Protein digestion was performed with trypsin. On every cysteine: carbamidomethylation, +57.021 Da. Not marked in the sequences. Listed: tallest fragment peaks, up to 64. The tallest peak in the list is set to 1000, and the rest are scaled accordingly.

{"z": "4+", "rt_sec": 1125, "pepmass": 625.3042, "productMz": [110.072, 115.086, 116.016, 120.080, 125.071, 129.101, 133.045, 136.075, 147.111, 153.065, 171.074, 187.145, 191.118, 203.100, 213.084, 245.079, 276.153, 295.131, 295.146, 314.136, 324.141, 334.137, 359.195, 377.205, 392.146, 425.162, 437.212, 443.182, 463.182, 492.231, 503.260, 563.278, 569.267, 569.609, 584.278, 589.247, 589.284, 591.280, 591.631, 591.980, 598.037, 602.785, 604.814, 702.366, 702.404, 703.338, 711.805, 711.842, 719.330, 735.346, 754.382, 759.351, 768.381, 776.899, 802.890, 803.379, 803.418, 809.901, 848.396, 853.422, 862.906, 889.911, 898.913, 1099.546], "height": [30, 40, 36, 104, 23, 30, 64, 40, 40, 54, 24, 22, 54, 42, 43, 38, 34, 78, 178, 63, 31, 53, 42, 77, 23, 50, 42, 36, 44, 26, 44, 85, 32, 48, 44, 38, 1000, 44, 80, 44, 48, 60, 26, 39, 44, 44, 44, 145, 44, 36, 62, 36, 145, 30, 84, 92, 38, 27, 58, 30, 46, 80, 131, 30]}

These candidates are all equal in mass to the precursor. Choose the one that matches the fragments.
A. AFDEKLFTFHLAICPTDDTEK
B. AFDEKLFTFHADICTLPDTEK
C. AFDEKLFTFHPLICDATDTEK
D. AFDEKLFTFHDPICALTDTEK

B
The number of matched b and y ions is 8 for A, 16 for B, 8 for C and 8 for D.

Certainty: high
Identified fragments: H immonium = 110.07; F immonium = 120.08; y1-18 = 129.10; C(cam) immonium = 133.05; y1 = 147.11; a2 = 191.12; int(DE) = 245.08; y2 = 276.15; y5^2+ = 295.15; int(PDT) = 314.14; b3 = 334.14; y3-18 = 359.20; y3 = 377.21; int(FDE) = 392.15; int(HADI) = 437.21; b4 = 463.18; y4 = 492.23; y5 = 589.28; b5 = 591.28; y6 = 702.37; b12-17^2+ = 703.34; b12^2+ = 711.84; b13^2+ = 768.38; y7 = 803.42; b14^2+ = 848.40; b15-18^2+ = 889.91; b15^2+ = 898.91; b9 = 1099.55